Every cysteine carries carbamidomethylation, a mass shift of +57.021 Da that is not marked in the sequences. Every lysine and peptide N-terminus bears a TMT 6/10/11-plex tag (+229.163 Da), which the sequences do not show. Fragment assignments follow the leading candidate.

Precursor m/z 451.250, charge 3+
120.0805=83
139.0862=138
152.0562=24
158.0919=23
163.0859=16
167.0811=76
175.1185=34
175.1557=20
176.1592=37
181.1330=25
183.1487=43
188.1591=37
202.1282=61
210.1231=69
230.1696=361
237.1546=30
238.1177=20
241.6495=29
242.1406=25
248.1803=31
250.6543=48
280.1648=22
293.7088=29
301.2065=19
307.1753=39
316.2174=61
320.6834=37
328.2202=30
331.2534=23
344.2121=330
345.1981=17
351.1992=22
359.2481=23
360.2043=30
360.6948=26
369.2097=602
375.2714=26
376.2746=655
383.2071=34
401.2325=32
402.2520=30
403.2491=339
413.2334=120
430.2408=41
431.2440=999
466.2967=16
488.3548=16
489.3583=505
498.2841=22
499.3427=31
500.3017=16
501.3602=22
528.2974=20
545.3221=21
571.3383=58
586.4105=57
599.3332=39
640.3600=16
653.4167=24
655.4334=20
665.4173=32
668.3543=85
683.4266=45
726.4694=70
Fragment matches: 431.2440 (b2); 376.2746 (y1); 489.3583 (y2); 230.1696 (tag ion); 403.2491 (a2); 344.2121 (b1); 413.2334 (b2-H2O); 668.3543 (b5-H3PO4); 726.4694 (y5-H3PO4); 316.2174 (a1); 571.3383 (a4); 586.4105 (y3); 599.3332 (b4); 328.2202 (y4-H3PO4 2+); 293.7088 (y3 2+); 359.2481 (y1-NH3); 655.4334 (y4-H3PO4); 528.2974 (b3); 500.3017 (a3)
Potential peptides:
1. NSPAS(ph)PLK | almost certain, 99%
Mods: phosphorylation on S5 | Molecular formula: C51[13C]8H101N12[15N]2O19P | Explained intensity: 64% | Source protein: A-kinase anchor protein 10, mitochondrial (AKAP10, O43572) | Protein positions: 277-284 | Measured neutral mass: 1350.728 Da | Residues the ladder does not order: none

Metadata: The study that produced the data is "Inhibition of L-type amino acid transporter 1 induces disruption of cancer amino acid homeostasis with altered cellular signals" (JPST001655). Species: Homo sapiens. Proteins were cut into peptides with trypsin. Instrument: Q Exactive.